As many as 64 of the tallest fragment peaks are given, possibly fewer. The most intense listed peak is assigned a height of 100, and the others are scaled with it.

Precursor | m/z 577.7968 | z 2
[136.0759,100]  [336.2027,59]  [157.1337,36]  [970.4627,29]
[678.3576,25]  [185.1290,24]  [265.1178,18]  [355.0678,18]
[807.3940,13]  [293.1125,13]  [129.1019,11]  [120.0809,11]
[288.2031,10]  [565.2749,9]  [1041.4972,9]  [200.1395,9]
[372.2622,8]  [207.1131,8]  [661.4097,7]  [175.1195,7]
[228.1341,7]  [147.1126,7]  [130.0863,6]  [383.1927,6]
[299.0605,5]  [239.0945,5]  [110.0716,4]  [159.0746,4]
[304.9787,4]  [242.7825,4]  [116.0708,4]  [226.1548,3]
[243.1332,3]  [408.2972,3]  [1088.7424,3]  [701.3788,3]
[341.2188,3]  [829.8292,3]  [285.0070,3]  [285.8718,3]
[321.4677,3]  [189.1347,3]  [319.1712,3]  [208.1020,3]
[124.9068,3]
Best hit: LAYEINDFR(me)
Est. probability: 85%
Alternative assignments: nothing close
Chemical formula: C53H79N13O16
Monoisotopic mass: 1153.5768 Da
Precursor mass error: +2.0 ppm
Matched intensity: 70%
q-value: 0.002
From protein: Small ribosomal subunit protein bS6 (rpsF, P21468)
Position in protein: 48-56
Neutral mass: 1153.579 Da
Residues whose order the peaks leave open: N6-D7
Labelled peaks:
- y(1) +R(me), 189.1347
- y(2) +F, 336.2027
- y(4) +ND, 565.2749
- y(5) +I, 678.3576
- y(6) +E, 807.3940
- y(7) +Y, 970.4627
- y(8) +A, 1041.4972
- b(2) +LA, 185.1290
- a(2), 157.1337
- int. IN-CO, 200.1395
- int. IN, 228.1341
- int. EI, 243.1332
- int. YE-CO, 265.1178
- int. YE, 293.1125
- immonium F, 120.0809
- immonium Y, 136.0759

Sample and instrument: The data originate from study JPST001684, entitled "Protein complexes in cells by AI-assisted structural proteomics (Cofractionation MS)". Taxon: Bacillus subtilis subsp. subtilis str. 168. The sample: strain: 168. enzyme=trypsin. The spectra were recorded on Q Exactive.